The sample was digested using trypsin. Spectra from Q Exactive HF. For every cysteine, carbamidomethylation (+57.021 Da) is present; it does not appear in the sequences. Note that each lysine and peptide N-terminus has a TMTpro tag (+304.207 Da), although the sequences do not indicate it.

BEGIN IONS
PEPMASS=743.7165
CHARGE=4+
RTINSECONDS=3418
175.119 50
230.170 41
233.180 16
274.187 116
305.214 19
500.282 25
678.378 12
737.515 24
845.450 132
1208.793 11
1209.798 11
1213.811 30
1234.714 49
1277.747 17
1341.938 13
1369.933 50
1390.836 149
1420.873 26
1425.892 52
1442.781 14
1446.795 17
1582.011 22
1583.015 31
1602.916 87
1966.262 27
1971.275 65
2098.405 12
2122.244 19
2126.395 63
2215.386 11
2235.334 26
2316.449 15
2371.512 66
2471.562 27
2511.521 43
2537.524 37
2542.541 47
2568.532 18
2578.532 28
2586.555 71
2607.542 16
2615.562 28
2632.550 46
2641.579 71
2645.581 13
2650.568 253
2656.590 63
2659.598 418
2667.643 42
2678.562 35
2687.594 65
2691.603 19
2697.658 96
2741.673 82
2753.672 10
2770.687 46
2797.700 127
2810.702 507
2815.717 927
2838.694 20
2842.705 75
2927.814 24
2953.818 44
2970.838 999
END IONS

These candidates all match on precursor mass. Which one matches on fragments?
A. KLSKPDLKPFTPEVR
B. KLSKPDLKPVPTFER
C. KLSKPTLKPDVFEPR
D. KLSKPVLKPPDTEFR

A
Match counts for b and y ions: 13 for A, 11 for B, 7 for C and 7 for D.

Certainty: almost certain
Peak assignments:
y1	175.119
y2	274.187
intact tag	305.214
y4	500.282
b1	737.515
y7	845.450
y8	1277.747
a4	1341.938
b4	1369.933
y9	1390.836
b6	1582.011
b6 M+1	1583.015
y11	1602.916
y13	2122.244
y14	2235.334
b10	2371.512